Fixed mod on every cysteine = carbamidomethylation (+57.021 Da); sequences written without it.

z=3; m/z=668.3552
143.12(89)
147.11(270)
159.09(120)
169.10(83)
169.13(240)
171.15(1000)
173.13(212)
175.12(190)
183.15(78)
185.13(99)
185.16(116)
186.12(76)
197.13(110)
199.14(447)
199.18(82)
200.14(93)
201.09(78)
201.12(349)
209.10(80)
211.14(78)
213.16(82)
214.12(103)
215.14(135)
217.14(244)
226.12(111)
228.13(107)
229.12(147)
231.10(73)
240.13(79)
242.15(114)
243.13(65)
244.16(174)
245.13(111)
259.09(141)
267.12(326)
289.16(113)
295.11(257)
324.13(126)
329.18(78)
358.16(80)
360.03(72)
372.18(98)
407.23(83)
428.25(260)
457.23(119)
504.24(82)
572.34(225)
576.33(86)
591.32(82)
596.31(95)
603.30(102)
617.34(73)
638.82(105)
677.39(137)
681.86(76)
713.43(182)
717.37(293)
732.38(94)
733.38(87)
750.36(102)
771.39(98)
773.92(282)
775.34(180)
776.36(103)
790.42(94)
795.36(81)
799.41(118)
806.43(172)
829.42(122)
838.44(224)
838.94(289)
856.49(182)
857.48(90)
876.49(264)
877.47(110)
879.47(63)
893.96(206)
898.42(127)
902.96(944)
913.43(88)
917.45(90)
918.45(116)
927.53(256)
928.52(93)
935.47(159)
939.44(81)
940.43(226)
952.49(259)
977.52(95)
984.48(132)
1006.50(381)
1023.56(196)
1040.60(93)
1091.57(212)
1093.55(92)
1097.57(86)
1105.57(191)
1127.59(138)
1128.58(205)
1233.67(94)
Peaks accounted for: 171.15 a2; 902.96 y16^2; 199.14 b2; 1006.50 y9; 717.37 y13^2; 838.94 y15^2 13C; 773.92 y14^2; 147.11 y1; 428.25 internal AEKV; 952.49 y17^2; 838.44 y15^2; 893.96 y16-H2O^2; 1105.57 y10; 806.43 y7; 935.47 y8; 677.39 y6; 829.42 b15^2; 457.23 b4; 372.18 internal EEI; 1233.67 y11; 917.45 y8-H2O; 576.33 y5; 358.16 internal VEE; 329.18 internal AEK; 681.86 y12^2; 617.34 y11^2
Sequence: VVEEIAEKVAEETTEAKK, 99%
Modified residues: none | Formula: C86H147N21O33 | Monoisotopic mass: 2002.0470 Da | Error: -1.6 ppm | Intensity explained: 40% | Bonds covered: 15 of 17 | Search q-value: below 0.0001 | From protein: Enolase-phosphatase E1 (A0A7M7Q3N3) | Observed mass: 2002.044 Da | Residues the ladder does not order: T14-E15, A16-K17

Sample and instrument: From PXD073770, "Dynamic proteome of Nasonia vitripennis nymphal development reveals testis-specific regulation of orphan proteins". Biological source: Nasonia vitripennis. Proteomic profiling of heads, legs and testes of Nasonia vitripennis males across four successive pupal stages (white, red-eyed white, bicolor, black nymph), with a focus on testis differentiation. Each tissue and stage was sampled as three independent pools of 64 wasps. The protein sample was treated with trypsin for digestion. Data were collected on Q Exactive HF.